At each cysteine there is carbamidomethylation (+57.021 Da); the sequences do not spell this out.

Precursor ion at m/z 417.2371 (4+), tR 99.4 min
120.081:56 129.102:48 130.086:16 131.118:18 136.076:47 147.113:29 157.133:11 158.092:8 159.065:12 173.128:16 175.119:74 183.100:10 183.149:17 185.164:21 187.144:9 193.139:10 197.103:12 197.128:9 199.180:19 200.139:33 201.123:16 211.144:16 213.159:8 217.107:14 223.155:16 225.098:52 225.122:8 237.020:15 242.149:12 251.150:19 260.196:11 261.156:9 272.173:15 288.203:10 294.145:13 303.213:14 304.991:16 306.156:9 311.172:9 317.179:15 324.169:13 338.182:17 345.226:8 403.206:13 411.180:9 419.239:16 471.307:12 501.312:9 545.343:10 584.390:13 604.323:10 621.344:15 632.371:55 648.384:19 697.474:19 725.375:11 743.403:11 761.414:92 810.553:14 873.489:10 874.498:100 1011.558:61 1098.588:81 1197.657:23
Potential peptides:
- LQNIVSHLESELKR - 99%
Theoretical neutral mass: 1664.9210 Da | Error: -1.0 ppm | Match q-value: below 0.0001 | Protein's organism: Schistosoma mansoni | Order taken from the database: L1-Q2, N3-I4, E11-L12
Fragment ions: y1-NH3 (158.092); y1 (175.119); internal IV-CO (185.164); internal SH-CO (197.103); y3-NH3²⁺ (200.139); internal IV (213.159); internal HL-CO (223.155); internal SH (225.098); b2-NH3 (225.122); b2 (242.149); internal HL (251.150); y2 (303.213); b3-H2O (338.182); y4 (545.343); y5 (632.371); y6-H2O (743.403); y6 (761.414); y7 (874.498); y8 (1011.558); y9 (1098.588); y10 (1197.657)

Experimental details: Species sampled: Schistosoma mansoni. Sample conditions: material: male head; time: adult, 45 days after mouse infection; sex: male. Protein digestion was performed with trypsin.